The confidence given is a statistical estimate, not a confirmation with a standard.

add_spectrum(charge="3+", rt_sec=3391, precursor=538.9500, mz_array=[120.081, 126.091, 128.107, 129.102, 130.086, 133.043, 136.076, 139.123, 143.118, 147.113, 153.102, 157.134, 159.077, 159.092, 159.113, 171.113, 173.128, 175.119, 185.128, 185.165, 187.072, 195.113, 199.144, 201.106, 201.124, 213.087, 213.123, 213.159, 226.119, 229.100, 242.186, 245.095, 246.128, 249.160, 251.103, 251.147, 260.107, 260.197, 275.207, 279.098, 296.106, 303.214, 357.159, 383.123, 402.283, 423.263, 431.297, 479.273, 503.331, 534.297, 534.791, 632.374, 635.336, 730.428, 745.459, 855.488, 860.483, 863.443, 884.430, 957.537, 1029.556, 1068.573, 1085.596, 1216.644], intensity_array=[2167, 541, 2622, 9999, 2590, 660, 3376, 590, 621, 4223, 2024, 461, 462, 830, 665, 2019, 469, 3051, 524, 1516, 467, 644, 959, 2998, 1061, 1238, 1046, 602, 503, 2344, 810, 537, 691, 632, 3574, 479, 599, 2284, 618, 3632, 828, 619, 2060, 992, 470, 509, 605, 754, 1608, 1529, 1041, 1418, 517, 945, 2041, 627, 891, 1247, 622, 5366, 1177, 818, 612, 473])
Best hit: IGMPMQPDIETVKR
Confidence: confident
Modifications: none
Molecular formula: C69H119N19O21S2
Mass error: +0.8 ppm
Protein match: Iron compound ABC transporter, periplasmic iron compound-binding protein, putative (TDE_2356, Q73K66)
Residues: 88-101
Residues the ladder does not order: I1-G2, M3-P4
Assignments:
143.12	a2+
153.10	b2-H2O+
171.11	b2+
175.12	y1+
303.21	y2+
357.16	internal PMQ
402.28	y3+
479.27	y8++
503.33	y4+
534.30	y9-H2O++
534.79	y9-NH3++
632.37	y5+
745.46	y6+
860.48	y7+
957.54	y8+
1068.57	y9-NH3+
1085.60	y9+
1216.64	y10+

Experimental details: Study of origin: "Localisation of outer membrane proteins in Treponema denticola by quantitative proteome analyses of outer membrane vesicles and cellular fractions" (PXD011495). This sample is of Treponema denticola ATCC 35405 origin. Label-free proteomics of Treponema denticola outer membrane vesicles and cellular fractions to localise outer membrane proteins and lipoproteins. Whole cell samples are compared with other fractions across replicates. Recorded for this sample: strain: ATCC 35405. Digestion: trypsin. The instrument in this experiment was Q Exactive.